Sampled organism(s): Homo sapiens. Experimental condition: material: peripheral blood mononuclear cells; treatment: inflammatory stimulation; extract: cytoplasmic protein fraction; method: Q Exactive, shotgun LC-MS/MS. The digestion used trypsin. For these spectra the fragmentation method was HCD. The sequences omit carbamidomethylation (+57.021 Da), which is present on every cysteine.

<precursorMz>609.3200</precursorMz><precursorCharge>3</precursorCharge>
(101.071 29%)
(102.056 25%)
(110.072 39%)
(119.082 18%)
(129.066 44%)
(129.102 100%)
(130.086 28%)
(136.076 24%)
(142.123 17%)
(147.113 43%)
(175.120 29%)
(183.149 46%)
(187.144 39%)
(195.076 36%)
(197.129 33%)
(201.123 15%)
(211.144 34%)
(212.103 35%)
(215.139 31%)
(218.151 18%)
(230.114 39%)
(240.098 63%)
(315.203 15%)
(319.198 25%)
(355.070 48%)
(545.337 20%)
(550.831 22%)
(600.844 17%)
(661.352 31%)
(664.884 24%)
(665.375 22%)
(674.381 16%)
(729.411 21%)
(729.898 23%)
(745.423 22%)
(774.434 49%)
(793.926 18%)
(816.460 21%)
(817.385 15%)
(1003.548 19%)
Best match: (pyro)-QQEELDRKAAELERK (prob. 99%)
Modified residues: cyclisation to pyroglutamate on the N-terminus
Elemental formula: C76H128N24O28
Share of listed intensity explained: 40%
Species: Homo sapiens
Assignments: 147.113 y1, 545.337 y4, 674.381 y5, 745.423 y6, 816.460 y7, 550.831 y9(2+), 664.884 y11(2+), 729.411 y12(2+), 793.926 y13(2+), 240.098 b2, 129.102 y1-18, 130.086 y1-17, 212.103 a2, 101.071 imm. Q, 102.056 imm. E